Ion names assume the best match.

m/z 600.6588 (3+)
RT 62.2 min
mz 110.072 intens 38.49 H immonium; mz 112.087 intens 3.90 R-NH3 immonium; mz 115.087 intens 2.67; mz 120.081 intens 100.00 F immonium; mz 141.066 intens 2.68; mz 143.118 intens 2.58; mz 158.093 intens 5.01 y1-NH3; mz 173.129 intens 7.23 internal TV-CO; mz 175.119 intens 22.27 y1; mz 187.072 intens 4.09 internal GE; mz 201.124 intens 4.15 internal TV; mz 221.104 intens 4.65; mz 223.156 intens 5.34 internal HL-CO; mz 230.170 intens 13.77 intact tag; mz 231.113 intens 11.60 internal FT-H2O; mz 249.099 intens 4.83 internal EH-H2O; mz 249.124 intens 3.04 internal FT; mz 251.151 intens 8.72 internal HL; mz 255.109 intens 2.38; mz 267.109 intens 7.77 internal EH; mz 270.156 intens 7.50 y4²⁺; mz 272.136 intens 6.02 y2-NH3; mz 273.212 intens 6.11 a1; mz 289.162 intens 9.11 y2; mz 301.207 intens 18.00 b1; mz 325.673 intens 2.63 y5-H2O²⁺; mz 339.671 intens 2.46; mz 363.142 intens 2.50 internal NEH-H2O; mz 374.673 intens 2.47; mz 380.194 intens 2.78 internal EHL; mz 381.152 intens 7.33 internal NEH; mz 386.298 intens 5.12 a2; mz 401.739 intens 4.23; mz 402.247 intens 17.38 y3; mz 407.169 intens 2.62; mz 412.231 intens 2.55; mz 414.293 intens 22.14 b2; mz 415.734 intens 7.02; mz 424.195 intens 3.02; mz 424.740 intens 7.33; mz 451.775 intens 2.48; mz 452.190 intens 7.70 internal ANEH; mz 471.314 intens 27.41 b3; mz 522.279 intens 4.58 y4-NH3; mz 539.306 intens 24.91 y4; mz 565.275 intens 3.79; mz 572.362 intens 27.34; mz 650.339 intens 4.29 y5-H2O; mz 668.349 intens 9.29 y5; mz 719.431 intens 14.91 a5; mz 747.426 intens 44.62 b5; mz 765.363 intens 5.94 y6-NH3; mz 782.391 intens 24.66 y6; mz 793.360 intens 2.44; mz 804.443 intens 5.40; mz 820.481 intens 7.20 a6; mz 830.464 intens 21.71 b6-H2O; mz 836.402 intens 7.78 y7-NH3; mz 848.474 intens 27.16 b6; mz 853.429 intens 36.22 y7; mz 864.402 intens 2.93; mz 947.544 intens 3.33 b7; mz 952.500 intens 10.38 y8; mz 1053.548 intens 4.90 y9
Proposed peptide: [TMT6plex]-AIGEFTVANEHLNR, probability 0.99
Mods: a TMT 6/10/11-plex tag on the N-terminus
Chemical formula: C76[13C]4H127N22[15N]O24
Mass error: +0.9 ppm
Residues whose order the peaks leave open: E4-F5

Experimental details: The analysed material came from Drosophila melanogaster. Recorded for this sample: extract: iPOND streptavidin pull-down of EdU-labelled nascent chromatin; multiplexed conditions: EdU pulse and thymidine chase replicates. The proteins were cleaved with trypsin. Fragmented using HCD.